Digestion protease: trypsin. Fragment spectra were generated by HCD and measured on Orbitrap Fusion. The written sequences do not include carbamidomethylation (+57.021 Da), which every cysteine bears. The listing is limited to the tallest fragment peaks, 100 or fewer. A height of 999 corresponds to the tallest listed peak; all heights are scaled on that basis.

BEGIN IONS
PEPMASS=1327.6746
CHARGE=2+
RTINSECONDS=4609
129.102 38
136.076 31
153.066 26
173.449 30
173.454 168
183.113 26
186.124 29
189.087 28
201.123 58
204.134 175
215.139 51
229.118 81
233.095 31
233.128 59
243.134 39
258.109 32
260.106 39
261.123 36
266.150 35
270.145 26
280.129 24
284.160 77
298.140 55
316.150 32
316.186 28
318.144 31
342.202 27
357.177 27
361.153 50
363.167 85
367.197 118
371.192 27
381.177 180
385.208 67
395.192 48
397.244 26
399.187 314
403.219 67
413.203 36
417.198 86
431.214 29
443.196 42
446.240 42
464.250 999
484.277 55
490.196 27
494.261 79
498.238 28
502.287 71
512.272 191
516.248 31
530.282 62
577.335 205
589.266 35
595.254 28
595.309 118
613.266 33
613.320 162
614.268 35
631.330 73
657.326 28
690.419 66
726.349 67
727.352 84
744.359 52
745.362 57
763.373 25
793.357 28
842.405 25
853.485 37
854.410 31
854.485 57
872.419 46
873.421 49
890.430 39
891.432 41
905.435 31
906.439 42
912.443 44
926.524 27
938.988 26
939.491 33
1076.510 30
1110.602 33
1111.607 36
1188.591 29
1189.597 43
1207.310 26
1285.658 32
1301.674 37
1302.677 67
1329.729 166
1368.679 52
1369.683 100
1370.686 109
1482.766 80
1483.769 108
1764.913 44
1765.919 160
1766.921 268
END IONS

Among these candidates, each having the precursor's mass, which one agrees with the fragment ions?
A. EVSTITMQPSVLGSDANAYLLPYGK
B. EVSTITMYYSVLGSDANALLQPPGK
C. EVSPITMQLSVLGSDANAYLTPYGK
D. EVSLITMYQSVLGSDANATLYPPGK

A (EVSTITMQPSVLGSDANAYLLPYGK).

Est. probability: 0.99
Assigned peaks: y1-H2O = 129.10 | Imm-Y = 136.08 | y2-H2O = 186.12 | internal ST = 189.09 | a2 = 201.12 | y2 = 204.13 | internal TI = 215.14 | b2 = 229.12 | internal TM = 233.10 | internal PY-CO = 233.13 | internal MQ = 260.11 | internal PY = 261.12 | internal PSV-H2O = 266.15 | internal PSV = 284.16 | b3-H2O = 298.14 | b3 = 316.15 | internal TIT = 316.19 | internal PYG = 318.14 | internal TMQ = 361.15 | y3 = 367.20 | internal PSVL = 397.24 | b4-H2O = 399.19 | internal STIT = 403.22 | b4 = 417.20 | y4-H2O = 446.24 | y4 = 464.25 | a5 = 502.29 | b5-H2O = 512.27 | b5 = 530.28 | y5 = 577.34 | b6-H2O = 613.32 | b6 = 631.33 | y6 = 690.42 | b7-H2O = 744.36 | y7 = 853.49 | b8-H2O = 872.42 | b8-H2O isotope = 873.42 | b8 = 890.43 | b8 isotope = 891.43 | y13 = 1368.68 | y17 = 1764.91